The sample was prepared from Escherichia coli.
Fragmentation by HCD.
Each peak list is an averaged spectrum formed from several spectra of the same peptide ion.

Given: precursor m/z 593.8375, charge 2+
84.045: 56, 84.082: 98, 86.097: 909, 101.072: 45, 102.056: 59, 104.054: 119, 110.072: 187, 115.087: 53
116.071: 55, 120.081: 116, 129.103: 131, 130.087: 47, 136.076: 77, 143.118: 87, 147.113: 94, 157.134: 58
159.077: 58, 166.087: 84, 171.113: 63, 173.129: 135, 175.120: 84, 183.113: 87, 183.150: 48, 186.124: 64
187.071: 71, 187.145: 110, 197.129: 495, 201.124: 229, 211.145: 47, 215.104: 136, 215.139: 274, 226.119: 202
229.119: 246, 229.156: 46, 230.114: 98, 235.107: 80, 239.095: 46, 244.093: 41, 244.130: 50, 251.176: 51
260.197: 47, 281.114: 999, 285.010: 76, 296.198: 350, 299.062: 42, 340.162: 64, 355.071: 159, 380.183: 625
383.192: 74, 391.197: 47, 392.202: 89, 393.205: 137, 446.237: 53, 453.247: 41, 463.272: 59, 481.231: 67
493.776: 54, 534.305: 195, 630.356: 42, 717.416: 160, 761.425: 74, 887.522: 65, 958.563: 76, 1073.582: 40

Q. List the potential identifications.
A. LDAGITQEVLK (secure, 99%)

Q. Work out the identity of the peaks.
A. 86.097 is L/I immonium, 229.119 is b2, 201.124 is a2, 717.416 is y6, 129.103 is y1-H2O, 84.082 is K-NH3 immonium, 147.113 is y1, 958.563 is y9, 887.522 is y8, 102.056 is E immonium, 84.045 is E-H2O immonium, 260.197 is y2, 130.087 is y1-NH3, 101.072 is Q immonium, 244.093 is internal DAG, 1073.582 is y10

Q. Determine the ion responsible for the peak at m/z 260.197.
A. The annotation at m/z 260.197 is y2, which stands for the last 2 residues (LK), charge 1+.

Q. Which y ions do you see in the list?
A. y1, y2, y6, y8, y9 and y10.